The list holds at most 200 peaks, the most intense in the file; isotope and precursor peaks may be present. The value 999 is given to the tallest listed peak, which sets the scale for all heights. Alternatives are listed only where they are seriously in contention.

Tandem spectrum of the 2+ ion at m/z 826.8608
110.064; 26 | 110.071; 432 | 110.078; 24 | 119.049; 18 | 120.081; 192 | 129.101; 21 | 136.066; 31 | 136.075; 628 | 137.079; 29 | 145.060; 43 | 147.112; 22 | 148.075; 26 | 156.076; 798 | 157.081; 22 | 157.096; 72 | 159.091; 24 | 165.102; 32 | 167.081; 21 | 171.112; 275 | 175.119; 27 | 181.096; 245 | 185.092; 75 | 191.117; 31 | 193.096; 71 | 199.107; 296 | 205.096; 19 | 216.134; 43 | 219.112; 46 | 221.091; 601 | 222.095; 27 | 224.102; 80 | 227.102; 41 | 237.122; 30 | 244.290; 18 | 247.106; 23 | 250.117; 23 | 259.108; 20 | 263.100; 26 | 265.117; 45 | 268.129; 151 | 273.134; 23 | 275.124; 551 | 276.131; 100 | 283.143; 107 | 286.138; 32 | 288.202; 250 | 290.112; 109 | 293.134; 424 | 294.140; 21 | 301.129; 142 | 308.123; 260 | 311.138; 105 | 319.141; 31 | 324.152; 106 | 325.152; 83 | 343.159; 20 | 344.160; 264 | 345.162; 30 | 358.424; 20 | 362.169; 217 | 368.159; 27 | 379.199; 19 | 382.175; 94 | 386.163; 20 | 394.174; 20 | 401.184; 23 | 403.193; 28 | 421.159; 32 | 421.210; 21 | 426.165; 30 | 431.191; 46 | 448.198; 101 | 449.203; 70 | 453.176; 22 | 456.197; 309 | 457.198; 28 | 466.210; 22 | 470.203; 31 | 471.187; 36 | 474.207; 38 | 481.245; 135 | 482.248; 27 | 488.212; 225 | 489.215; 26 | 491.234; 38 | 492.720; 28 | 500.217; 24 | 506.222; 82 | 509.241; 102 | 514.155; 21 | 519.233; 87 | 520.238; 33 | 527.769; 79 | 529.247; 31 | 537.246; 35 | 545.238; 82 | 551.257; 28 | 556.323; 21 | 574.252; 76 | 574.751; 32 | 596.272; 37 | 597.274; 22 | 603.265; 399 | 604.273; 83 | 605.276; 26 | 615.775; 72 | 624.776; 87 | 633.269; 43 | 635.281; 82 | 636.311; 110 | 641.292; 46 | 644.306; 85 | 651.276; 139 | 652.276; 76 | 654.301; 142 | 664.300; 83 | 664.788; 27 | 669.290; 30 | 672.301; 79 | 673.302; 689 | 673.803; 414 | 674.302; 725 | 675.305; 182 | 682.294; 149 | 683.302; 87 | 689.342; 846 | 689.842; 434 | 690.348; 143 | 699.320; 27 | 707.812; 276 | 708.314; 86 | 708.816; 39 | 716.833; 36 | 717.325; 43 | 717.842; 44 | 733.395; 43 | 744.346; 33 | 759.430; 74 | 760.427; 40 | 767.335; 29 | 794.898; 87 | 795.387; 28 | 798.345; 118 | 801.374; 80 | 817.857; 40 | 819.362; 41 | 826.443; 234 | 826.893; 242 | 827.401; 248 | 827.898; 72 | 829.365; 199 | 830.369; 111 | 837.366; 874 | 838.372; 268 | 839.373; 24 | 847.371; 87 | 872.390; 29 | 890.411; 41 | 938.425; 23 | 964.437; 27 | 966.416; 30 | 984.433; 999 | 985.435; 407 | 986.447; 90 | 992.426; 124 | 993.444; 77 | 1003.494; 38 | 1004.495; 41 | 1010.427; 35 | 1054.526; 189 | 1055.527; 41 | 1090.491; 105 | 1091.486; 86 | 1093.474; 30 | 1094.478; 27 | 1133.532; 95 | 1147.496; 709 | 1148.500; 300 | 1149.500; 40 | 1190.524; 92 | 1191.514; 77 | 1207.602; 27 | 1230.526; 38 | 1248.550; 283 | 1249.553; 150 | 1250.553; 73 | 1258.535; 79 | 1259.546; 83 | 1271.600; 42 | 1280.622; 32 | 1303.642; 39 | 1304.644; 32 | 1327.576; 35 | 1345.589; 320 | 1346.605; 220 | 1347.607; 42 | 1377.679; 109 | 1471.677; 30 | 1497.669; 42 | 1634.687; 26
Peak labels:
y1+ +H: 156.076
y2+ +H: 293.134
y3+ +Y: 456.197
y4+ +F: 603.265
y5+ +A: 674.302
y6+ +Y: 837.366
y7+ +F: 984.433
y7++: 492.720
y8+ +Y: 1147.496
y8++: 574.252
y9+ +T: 1248.550
y9++: 624.776
y10+ +P: 1345.589
y10++: 673.302
b2+ +YG: 221.091
b3+ +S: 308.123
b5+ +PT: 506.222
b6+ +Y: 669.290
y2-H2O+: 275.124
y9-H2O+: 1230.526
y9-H2O++: 615.775
y10-H2O+: 1327.576
y10-H2O++: 664.300
y11-H2O++: 707.812
b3-H2O+: 290.112
b5-H2O+: 488.212
b6-H2O+: 651.276
b7-H2O+: 798.345
a2+: 193.096
a6+: 641.292
p-H2O++: 817.857
internal GS: 145.060
internal SP-CO: 157.096
internal SP-H2O: 167.081
internal PT-CO: 171.112
internal PT-H2O: 181.096
internal SP: 185.092
internal AF-CO: 191.117
internal PT: 199.107
internal AF: 219.112
internal TY-CO: 237.122
internal TY-H2O: 247.106
internal TY: 265.117
internal SPT-H2O: 268.129
internal YH-CO: 273.134
internal YF-CO: 283.143
internal SPT: 286.138
internal YH: 301.129
internal YF: 311.138
internal GSPT: 343.159
internal PTY-H2O: 344.160
internal PTY: 362.169
internal FYA: 382.175
internal FYH: 448.198
internal SPTY: 449.203
internal PTYF: 509.241
internal AFYH: 519.233
internal FYAF: 529.247
internal YFYA: 545.238
internal PTYFY: 672.301
imm. H: 110.071
imm. F: 120.081
imm. Y: 136.075
imm. Y isotope: 137.079
y1+ isotope: 157.081
b2+ isotope: 222.095
y2-H2O+ isotope: 276.131
y2+ isotope: 294.140
internal PTY-H2O isotope: 345.162
y3+ isotope: 457.198
b5-H2O+ isotope: 489.215
internal AFYH isotope: 520.238
y8++ isotope: 574.751
y4+ isotope: 604.273
y4+ 2nd isotope: 605.276
b6-H2O+ isotope: 652.276
y10++ isotope: 673.803
y5+ isotope: 675.305
y11-H2O++ isotope: 708.314
y11-H2O++ 2nd isotope: 708.816
y6+ isotope: 838.372
y6+ 2nd isotope: 839.373
y7+ isotope: 985.435
y7+ 2nd isotope: 986.447
y8+ isotope: 1148.500
y8+ 2nd isotope: 1149.500
y9+ isotope: 1249.553
y9+ 2nd isotope: 1250.553
Sequence: YGSPTYFYAFYHH
Posterior probability: 0.99
PTMs: none
Bond coverage: 11 of 12
Neutral mass: 1651.707 Da
Order not fixed by the main ion series: Y1-G2

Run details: The origin of the sample is Homo sapiens. Ion dissociation was performed by HCD.